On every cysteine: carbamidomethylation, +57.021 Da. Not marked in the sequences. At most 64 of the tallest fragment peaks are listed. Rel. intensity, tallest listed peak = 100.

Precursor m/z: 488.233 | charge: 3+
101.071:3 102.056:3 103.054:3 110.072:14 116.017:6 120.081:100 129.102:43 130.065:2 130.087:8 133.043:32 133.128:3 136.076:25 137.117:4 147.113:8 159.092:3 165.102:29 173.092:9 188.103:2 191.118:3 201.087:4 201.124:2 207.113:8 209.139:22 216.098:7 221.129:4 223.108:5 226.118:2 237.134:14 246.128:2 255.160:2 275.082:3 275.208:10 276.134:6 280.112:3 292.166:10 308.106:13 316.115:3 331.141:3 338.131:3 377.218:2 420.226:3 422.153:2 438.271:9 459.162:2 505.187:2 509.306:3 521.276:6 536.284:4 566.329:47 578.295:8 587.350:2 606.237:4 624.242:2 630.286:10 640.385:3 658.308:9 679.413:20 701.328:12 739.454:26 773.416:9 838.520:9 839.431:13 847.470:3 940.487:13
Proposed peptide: FCNTTCLGAYKK
Probability: 99%
Modified residues: only the fixed ones | Calculated monoisotopic mass: 1461.6745 Da | Cleavages seen: 11 of 11 | From protein: Zinc finger MYM-type protein 3 (ZMYM3, Q14202) | Species: Homo sapiens | Order not fixed by the main ion series: none
Assignments: y1 147.113, y2 275.208, y3 438.271, y4 509.306, y4++ 255.160, y5 566.329, y6 679.413, y7++ 420.226, y8 940.487, y9++ 521.276, y10++ 578.295, y11++ 658.308, b2 308.106, b3 422.153, b5 624.242, y1-H2O 129.102, y1-NH3 130.087, b4-H2O 505.187, b5-H2O 606.237, a2 280.112, int NT-CO 188.103, int NT 216.098, int CN 275.082, int YK 292.166, int CLG 331.141, imm(F) 120.081, imm(C(cam)) 133.043, imm(Y) 136.076

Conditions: The sample derives from Homo sapiens. Sample conditions: extract: whole proteome; method: triplex SILAC (light/medium/heavy), basic reversed-phase fractionation, Q Exactive; silac mix: light DMSO, medium lenalidomide 1 uM, heavy lenalidomide 10 uM; fraction: 06. The protease here was trypsin. Tandem mass spectra were obtained by HCD.